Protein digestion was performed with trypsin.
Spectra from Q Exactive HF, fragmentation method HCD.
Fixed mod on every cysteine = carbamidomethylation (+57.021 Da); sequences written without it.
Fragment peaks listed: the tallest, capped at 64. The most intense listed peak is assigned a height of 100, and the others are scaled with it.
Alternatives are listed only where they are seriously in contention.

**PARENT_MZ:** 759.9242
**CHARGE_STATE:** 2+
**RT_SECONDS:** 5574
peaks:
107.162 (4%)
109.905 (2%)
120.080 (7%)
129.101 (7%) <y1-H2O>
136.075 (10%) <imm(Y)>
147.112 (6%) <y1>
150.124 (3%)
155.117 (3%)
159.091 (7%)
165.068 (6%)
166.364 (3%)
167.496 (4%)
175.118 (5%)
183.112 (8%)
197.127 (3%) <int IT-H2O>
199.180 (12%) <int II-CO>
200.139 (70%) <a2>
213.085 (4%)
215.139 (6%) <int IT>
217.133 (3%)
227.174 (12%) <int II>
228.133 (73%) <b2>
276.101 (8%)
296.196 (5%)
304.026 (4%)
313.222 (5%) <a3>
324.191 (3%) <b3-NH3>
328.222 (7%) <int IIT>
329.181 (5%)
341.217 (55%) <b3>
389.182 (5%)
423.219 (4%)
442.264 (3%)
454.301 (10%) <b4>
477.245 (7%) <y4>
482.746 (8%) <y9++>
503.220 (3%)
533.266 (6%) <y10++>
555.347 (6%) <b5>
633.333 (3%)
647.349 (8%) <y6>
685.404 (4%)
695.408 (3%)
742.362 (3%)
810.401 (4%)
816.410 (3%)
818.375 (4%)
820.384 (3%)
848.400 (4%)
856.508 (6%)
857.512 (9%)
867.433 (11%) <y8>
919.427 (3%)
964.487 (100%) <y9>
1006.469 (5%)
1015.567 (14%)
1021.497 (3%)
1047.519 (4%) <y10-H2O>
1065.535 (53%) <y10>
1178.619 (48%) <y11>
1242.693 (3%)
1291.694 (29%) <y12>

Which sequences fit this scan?
* NIIITPGYGLCVAK, confident, 99%